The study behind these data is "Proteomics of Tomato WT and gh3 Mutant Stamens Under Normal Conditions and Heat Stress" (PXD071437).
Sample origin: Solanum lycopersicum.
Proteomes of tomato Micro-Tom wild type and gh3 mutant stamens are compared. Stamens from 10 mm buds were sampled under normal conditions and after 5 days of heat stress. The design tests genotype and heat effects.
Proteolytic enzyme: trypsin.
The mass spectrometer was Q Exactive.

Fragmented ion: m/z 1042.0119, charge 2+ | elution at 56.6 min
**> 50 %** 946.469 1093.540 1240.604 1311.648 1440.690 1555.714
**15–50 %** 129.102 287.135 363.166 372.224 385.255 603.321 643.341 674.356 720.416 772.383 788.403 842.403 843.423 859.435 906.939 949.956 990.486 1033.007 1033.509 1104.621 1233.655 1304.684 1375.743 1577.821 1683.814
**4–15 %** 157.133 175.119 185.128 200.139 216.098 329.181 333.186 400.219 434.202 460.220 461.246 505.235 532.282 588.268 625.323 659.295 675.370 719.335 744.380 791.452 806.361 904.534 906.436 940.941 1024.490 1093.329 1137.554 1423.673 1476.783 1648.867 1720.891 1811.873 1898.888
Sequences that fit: {"ALSGAKDEAFFSANAAAQASR": "confident"}
Modifications: none; Chemical formula: C89H139N27O31; Bonds covered: 18 of 20; Source protein: 5-methyltetrahydropteroyltriglutamate--homocysteine S-methyltransferase (ER69, A0A3Q7ILD3); Position in protein: 367-387; Taxon: Solanum lycopersicum; Order not fixed by the main ion series: A1-L2, A19-S20
Fragment annotation: 157.133 is a_2, 175.119 is y_1, 185.128 is b_2, 200.139 is int. AK, 216.098 is int. SGA, 287.135 is int. QAS, 329.181 is b_4, 333.186 is y_3, 372.224 is a_5, 400.219 is b_5, 461.246 is y_4, 532.282 is y_5, 603.321 is y_6, 625.323 is b_7-H2O, 643.341 is b_7, 674.356 is y_7, 772.383 is b_8, 788.403 is y_8, 842.403 is y_16^2+, 843.423 is b_9, 859.435 is y_9, 906.436 is y_18^2+, 940.941 is y_19-H2O^2+, 946.469 is y_10, 949.956 is y_19^2+, 990.486 is b_10, 1033.007 is p-H2O^2+, 1033.509 is p-NH3^2+, 1093.540 is y_11, 1137.554 is b_11, 1240.604 is y_12, 1311.648 is y_13, 1423.673 is y_14-NH3, 1440.690 is y_14, 1555.714 is y_15, 1683.814 is y_16, 1811.873 is y_18, 1898.888 is y_19